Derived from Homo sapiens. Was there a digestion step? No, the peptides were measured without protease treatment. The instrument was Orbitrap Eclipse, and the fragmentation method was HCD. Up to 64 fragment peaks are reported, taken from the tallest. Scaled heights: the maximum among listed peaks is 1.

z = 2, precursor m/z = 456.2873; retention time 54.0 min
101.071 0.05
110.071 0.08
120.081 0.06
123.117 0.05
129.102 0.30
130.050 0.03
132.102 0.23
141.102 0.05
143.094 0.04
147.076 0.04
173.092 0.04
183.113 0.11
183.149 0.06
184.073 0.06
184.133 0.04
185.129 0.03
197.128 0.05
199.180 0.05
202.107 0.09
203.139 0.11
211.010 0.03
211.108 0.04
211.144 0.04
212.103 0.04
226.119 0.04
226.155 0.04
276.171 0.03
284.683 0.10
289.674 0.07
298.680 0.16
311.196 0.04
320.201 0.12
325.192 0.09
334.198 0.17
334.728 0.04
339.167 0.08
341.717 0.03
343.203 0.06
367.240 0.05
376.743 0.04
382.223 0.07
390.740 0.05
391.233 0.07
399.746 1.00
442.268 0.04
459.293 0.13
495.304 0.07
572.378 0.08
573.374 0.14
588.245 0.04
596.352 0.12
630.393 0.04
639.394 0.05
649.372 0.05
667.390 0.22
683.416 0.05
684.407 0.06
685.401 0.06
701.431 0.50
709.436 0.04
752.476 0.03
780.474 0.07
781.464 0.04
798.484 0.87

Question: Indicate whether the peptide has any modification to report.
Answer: None to report.

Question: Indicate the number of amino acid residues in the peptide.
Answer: Length: 9 residues.

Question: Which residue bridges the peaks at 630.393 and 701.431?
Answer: The interval measures 71.038 and matches alanine (A), residue mass 71.037.

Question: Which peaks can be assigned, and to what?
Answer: 132.102 = y1, 573.374 = y5, 630.393 = y6, 701.431 = y7, 798.484 = y8, 399.746 = y8^2, 211.144 = b2, 495.304 = b5, 667.390 = b7, 334.198 = b7^2, 780.474 = b8, 390.740 = b8^2, 683.416 = y7-H2O, 684.407 = y7-NH3, 781.464 = y8-NH3, 391.233 = y8-NH3^2, 649.372 = b7-H2O, 325.192 = b7-H2O^2, 382.223 = b8-NH3^2, 183.149 = a2, 639.394 = a7, 752.476 = a8, 173.092 = AT internal, 226.119 = PAG internal

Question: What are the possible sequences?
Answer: LPAGRATLL, 0.85; else IPQRLTAL, 0.10
Another sequence also explains some of the peaks.

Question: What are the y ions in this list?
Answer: y1, y5, y6, y7 and y8.

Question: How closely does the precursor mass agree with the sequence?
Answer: The theoretical value, m/z 456.2873, yields a relative error of +0.1 ppm.

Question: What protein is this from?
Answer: Coiled-coil domain-containing protein 71 (CCDC71, Q8IV32), residues 109 to 117.